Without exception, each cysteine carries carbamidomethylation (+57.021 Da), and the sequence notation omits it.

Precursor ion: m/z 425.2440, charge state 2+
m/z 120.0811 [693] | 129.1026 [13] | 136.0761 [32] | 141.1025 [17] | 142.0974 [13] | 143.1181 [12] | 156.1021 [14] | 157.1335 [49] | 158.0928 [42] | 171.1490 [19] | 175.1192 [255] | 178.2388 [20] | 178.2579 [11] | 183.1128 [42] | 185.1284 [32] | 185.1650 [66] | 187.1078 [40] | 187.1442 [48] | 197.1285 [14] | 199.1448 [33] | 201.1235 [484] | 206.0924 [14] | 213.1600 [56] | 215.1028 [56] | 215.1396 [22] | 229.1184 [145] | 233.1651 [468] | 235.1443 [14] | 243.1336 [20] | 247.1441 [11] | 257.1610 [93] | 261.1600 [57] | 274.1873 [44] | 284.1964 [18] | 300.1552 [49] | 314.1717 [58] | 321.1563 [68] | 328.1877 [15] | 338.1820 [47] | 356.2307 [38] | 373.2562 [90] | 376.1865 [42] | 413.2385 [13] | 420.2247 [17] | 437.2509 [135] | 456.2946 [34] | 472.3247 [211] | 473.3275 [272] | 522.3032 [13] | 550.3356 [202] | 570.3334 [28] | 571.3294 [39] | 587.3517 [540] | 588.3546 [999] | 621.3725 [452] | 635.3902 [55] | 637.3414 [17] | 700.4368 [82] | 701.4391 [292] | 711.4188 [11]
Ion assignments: 201.1235: a2 | 621.3725: y5 | 175.1192: y1 | 550.3356: y4 | 229.1184: b2 | 437.2509: y3 | 321.1563: y2-NH3 | 300.1552: b3 | 338.1820: y2 | 158.0928: y1-NH3 | 136.0761: Y immonium | 284.1964: int(ALV) | 420.2247: y3-NH3 | 413.2385: b4
Proposed sequence: DLALVYR
ID confidence: 99%
Calculated mass: 848.4756 Da
Precursor error: -2.5 ppm
Matched intensity: 29%
Bond coverage: 5 of 6
Observed mass: 848.473 Da
Order not shown by the fragments: D1-L2

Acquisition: Species: Moorella thermoacetica ATCC 39073. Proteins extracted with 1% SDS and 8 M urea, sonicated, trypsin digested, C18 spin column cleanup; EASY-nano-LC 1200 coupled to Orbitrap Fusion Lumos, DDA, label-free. The sample was digested using trypsin. Acquisition details: instrument Orbitrap Fusion Lumos, fragmentation HCD.